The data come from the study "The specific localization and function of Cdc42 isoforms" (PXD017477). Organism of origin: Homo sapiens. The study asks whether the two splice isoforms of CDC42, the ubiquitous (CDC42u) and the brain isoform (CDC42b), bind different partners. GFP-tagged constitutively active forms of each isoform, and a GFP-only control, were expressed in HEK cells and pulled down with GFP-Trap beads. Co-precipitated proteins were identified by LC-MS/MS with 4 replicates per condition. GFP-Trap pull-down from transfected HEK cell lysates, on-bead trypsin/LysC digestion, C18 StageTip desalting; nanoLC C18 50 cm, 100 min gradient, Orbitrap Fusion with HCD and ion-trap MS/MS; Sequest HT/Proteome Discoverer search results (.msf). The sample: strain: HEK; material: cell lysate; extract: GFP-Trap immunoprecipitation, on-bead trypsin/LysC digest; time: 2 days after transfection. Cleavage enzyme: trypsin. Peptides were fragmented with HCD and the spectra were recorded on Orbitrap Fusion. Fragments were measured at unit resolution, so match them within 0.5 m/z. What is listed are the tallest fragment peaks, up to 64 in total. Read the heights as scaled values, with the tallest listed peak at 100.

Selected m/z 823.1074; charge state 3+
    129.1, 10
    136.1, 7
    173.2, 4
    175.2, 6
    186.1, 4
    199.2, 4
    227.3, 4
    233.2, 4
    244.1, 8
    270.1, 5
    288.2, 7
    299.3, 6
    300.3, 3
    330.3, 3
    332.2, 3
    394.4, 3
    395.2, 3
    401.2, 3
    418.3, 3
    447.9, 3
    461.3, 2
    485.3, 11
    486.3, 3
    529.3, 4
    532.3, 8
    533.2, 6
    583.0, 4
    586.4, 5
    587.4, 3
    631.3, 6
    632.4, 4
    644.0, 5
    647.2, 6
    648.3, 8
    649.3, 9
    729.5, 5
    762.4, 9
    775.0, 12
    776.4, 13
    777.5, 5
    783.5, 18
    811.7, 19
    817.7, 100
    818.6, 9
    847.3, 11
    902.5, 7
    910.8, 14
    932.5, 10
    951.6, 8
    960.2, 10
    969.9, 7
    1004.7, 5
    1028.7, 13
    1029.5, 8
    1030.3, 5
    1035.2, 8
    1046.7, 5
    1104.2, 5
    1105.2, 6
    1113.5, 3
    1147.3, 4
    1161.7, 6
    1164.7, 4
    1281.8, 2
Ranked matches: {"QGLLHVGDIIKEVNGHEVGNNPK": "99%"}
Chemical formula: C107H175N33O34; Monoisotopic mass: 2466.2979 Da; Mass error: +1.0 ppm; Backbone bonds with an ion: 9 of 22; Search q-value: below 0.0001; From protein: Protein PALS2 (PALS2, Q9NZW5); Observed mass: 2466.300 Da
Matched peaks:
    129.1, 10 "y(1)-18"
    136.1, 7 "?"
    173.2, 4 "?"
    175.2, 6 "?"
    186.1, 4 "b(2)"
    199.2, 4 "?"
    227.3, 4 "?"
    233.2, 4 "?"
    244.1, 8 "y(2)"
    270.1, 5 "?"
    288.2, 7 "?"
    299.3, 6 "b(3)"
    300.3, 3 "?"
    330.3, 3 "?"
    332.2, 3 "?"
    394.4, 3 "?"
    395.2, 3 "?"
    401.2, 3 "?"
    418.3, 3 "?"
    447.9, 3 "y(8)^2+"
    461.3, 2 "?"
    485.3, 11 "?"
    486.3, 3 "?"
    529.3, 4 "y(5)"
    532.3, 8 "b(5)-17"
    533.2, 6 "?"
    583.0, 4 "?"
    586.4, 5 "?"
    587.4, 3 "?"
    631.3, 6 "b(6)-17"
    632.4, 4 "?"
    644.0, 5 "?"
    647.2, 6 "?"
    648.3, 8 "b(6)"
    649.3, 9 "?"
    729.5, 5 "?"
    762.4, 9 "?"
    775.0, 12 "?"
    776.4, 13 "?"
    777.5, 5 "?"
    783.5, 18 "?"
    811.7, 19 "?"
    817.7, 100 "?"
    818.6, 9 "?"
    847.3, 11 "b(16)-18^2+ or b(16)-17^2+"
    902.5, 7 "?"
    910.8, 14 "y(17)^2+"
    932.5, 10 "?"
    951.6, 8 "?"
    960.2, 10 "y(18)^2+"
    969.9, 7 "?"
    1004.7, 5 "?"
    1028.7, 13 "y(19)^2+"
    1029.5, 8 "?"
    1030.3, 5 "?"
    1035.2, 8 "?"
    1046.7, 5 "?"
    1104.2, 5 "?"
    1105.2, 6 "?"
    1113.5, 3 "?"
    1147.3, 4 "?"
    1161.7, 6 "?"
    1164.7, 4 "y(11)"
    1281.8, 2 "?"